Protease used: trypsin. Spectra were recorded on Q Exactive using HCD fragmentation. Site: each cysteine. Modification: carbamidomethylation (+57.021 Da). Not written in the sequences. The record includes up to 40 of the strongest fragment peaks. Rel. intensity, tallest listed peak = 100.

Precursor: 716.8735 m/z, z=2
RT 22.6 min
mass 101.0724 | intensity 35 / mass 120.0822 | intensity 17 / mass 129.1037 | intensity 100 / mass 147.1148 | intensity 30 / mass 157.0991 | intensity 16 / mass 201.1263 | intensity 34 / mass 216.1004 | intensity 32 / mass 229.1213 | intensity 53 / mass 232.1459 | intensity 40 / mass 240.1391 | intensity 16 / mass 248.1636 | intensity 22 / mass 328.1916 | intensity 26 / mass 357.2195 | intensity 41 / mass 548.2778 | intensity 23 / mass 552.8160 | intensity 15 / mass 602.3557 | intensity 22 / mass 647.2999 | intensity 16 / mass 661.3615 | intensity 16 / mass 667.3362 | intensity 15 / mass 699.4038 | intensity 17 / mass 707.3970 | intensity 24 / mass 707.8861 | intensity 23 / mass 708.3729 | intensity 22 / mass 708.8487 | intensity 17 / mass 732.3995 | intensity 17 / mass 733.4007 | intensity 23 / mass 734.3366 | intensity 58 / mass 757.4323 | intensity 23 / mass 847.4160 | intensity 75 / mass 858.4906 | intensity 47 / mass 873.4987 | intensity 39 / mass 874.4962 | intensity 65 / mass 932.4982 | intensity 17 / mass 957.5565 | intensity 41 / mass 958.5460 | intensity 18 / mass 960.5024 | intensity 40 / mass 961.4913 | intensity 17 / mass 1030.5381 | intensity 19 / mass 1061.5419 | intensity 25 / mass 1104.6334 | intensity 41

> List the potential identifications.
GVTNTIISHYDGR
Confidence: 95%

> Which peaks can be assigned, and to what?
232.1459 (y(2)) | 647.2999 (y(5)) | 734.3366 (y(6)) | 847.4160 (y(7)) | 960.5024 (y(8)) | 1061.5419 (y(9)) | 157.0991 (b(2)) | 699.4038 (b(7)) | 240.1391 (b(3)-H2O) | 129.1037 (a(2))